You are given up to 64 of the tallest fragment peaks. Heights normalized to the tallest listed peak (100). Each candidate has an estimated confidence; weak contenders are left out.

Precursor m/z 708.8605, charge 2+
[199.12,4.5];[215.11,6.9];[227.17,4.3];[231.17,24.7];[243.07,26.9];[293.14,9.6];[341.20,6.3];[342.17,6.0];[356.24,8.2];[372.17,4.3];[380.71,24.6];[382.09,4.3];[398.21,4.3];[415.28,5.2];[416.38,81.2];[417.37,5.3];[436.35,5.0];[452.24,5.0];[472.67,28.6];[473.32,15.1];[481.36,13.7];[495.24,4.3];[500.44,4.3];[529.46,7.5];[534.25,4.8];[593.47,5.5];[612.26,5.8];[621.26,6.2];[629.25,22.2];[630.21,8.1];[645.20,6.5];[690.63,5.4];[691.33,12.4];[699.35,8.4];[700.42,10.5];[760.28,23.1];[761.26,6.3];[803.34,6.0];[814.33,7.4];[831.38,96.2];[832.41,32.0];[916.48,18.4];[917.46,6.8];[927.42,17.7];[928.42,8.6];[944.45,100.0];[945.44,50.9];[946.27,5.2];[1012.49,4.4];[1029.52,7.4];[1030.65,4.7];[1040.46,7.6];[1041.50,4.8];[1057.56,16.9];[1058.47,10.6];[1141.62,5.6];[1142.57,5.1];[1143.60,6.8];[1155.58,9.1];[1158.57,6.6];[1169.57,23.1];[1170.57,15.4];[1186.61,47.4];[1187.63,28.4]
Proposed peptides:
1. [+43.0058]-RGDGAEMAIIELV - weak
Peak identities: b9 (944.45), b8 (831.38), b8 2+ (416.38), b9 iso1 (945.44), b11 (1186.61), b8 iso1 (832.41), b11 iso1 (1187.63), y2 (231.17), b7 2+ (380.71), b7 (760.28), b11-NH3 (1169.57), b6 (629.25), a9 (916.48), b9-NH3 (927.42), b10 (1057.56), b11-NH3 iso1 (1170.57), y4 (473.32), b10 iso1 (1058.47), b9-NH3 iso1 (928.42), b6 iso1 (630.21), b10-NH3 (1040.46), b8-NH3 (814.33), a10 (1029.52), a11 (1158.57), b7 iso1 (761.26), a8 (803.34), b6-NH3 (612.26), b10-NH3 iso1 (1041.50), b3 (372.17)

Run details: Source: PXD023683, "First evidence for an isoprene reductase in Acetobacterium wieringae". Experimental condition: organism: enrichment culture (Acetobacterium wieringae and Comamonas sp.); material: cells; medium: H2/bicarbonate minimal medium; treatment: no isoprene; time: 10 days. Proteins were proteolysed with trypsin. The instrument in this experiment was Orbitrap Fusion Lumos; ions were fragmented by HCD. Low-resolution MS/MS; allow 0.5 m/z on fragment masses.